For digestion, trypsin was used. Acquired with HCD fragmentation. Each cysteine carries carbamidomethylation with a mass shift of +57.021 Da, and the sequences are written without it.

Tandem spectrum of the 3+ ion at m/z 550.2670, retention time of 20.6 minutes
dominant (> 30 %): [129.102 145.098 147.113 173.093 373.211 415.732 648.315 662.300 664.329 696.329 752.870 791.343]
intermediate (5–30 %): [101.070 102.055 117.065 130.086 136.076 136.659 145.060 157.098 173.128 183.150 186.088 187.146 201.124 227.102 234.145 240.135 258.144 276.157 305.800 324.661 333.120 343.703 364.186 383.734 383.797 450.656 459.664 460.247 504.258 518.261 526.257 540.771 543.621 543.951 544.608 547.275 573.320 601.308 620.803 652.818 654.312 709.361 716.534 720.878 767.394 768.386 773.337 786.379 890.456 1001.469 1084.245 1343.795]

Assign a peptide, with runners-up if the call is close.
{"GSISRM[Oxidation]PIEDSSPEK": "99%"}

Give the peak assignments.
imm E: 102.055
a2: 117.065
y1-H2O: 129.102
y1-NH3: 130.086
b2: 145.060
y1: 147.113
internal SI-CO: 173.128
internal SI: 201.124
internal PE: 227.102
b3-H2O: 240.135
b3: 258.144
y2: 276.157
b6++: 324.661
b7-H2O++: 364.186
y3: 373.211
y4: 460.247
internal ISRM[Oxidation]: 504.258
y5: 547.275
b6: 648.315
y11++: 652.818
y6: 662.300
y12-CH4SO++: 664.329
y12++: 696.329
y13++: 752.870
y7-H2O: 773.337
y7: 791.343
y9: 1001.469

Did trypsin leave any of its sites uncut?
n = 1; after R5.

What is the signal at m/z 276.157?
At m/z 276.157: y2, corresponding to the last 2 residues (EK), charge 1+.

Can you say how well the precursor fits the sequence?
m/z calculated: 550.2664. Resulting error: +1.1 ppm.